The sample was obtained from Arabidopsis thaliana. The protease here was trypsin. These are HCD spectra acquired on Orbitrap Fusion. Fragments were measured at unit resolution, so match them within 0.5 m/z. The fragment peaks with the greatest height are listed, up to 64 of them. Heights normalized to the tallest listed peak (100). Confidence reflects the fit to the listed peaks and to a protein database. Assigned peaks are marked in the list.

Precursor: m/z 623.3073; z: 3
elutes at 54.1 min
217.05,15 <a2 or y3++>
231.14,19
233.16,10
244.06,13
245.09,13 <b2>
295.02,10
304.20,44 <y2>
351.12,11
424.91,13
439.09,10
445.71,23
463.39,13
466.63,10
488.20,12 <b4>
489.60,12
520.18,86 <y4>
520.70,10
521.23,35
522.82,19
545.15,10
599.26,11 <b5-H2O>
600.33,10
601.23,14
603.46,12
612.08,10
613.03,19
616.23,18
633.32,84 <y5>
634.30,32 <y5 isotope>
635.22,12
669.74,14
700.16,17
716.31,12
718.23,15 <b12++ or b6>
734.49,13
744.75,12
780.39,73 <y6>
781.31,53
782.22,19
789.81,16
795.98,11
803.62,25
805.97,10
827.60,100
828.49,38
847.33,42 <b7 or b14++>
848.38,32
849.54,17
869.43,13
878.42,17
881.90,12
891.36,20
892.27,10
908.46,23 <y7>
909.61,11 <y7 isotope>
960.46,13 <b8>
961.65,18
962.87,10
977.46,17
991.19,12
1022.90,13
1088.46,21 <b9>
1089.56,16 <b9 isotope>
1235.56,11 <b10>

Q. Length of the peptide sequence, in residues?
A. 15 residues.

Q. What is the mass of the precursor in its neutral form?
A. 1866.900 Da, which is the difference m/z − 1.00728 multiplied by 3.

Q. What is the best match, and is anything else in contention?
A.
  LMDKETELQFISEER - near certain

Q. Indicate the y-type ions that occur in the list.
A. y2, y4, y5, y6 and y7.